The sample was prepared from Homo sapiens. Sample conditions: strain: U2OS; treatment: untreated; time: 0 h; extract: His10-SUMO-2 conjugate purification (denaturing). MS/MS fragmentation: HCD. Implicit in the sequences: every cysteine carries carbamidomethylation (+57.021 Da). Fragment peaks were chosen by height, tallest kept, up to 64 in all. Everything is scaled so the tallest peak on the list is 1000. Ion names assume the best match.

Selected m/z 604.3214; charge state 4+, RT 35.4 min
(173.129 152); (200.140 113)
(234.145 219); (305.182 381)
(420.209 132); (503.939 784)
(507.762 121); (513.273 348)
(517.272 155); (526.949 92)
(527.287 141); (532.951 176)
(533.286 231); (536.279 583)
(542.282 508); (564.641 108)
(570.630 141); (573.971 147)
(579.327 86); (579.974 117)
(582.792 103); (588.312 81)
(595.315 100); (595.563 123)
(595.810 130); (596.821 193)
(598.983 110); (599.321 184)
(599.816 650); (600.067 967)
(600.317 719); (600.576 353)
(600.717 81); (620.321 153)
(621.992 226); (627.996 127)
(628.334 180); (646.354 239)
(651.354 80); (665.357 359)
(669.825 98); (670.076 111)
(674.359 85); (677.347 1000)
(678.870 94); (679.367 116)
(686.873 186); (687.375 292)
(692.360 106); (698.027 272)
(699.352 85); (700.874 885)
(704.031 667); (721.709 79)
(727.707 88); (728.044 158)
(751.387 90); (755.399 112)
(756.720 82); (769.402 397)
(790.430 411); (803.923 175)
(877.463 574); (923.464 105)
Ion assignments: 234.145 [y2], 305.182 [y3], 420.209 [y4], 507.762 [y10 2+], 513.273 [b13 3+], 542.282 [b14 3+], 579.974 [b15 3+], 588.312 [b10-NH3 2+], 596.821 [b10 2+], 598.983 [b16 3+], 599.321 [b16 3+ 13C], 599.816 [parent-H2O 4+], 600.067 [parent-NH3 4+], 600.317 [parent-NH3 4+ 13C], 620.321 [y6], 627.996 [b17 3+], 628.334 [b6-H2O], 646.354 [b6], 665.357 [b11 2+], 677.347 [y7], 692.360 [b12-NH3 2+], 700.874 [b12 2+], 704.031 [b19 3+], 727.707 [b20 3+], 728.044 [b20 3+ 13C], 756.720 [b21 3+], 769.402 [b13 2+], 790.430 [y8], 877.463 [y9], 923.464 [b8]
Proposed peptide: RLTSSTYNLRHAHSLGSLDASK
Conf.: 99%
Formula: C102H168N34O34
Theoretical neutral mass: 2413.2462 Da
Precursor mass error: +4.3 ppm
Intensity explained: 63%
Neutral mass: 2413.256 Da
Order not fixed by the main ion series: R1-T6, Y7-N8, L9-R10